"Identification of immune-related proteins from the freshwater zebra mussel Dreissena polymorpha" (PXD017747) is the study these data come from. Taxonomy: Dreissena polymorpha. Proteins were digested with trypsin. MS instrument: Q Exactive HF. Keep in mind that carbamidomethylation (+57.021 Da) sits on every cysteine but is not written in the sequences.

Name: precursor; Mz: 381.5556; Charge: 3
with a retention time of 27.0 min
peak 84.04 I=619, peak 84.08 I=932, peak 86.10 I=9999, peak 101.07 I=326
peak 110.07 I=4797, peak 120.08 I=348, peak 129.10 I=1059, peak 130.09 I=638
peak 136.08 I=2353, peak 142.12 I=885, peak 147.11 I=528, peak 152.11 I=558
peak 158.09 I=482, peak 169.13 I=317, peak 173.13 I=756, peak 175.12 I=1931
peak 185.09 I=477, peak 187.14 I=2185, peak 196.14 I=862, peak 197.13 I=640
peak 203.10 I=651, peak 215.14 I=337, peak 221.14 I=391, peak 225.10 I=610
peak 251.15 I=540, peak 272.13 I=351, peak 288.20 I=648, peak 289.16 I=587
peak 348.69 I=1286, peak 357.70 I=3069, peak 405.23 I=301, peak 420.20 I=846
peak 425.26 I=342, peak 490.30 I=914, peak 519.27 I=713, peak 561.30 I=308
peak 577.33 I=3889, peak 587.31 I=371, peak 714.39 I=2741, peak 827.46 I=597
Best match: LTTIHSTTLR [very strong]
Explained intensity: 71%
Protein's organism: Dreissena polymorpha
Annotated peaks: 86.10 imm. L/I | 110.07 imm. H | 158.09 y1-NH3 | 175.12 y1 | 185.09 TT-H2O internal | 187.14 a2 | 197.13 b2-H2O | 203.10 TT internal | 215.14 b2 | 225.10 HS internal | 251.15 IH internal | 288.20 y2 | 348.69 y6-H2O 2+ | 357.70 y6 2+ | 405.23 y7-H2O 2+ | 490.30 y4 | 577.33 y5 | 714.39 y6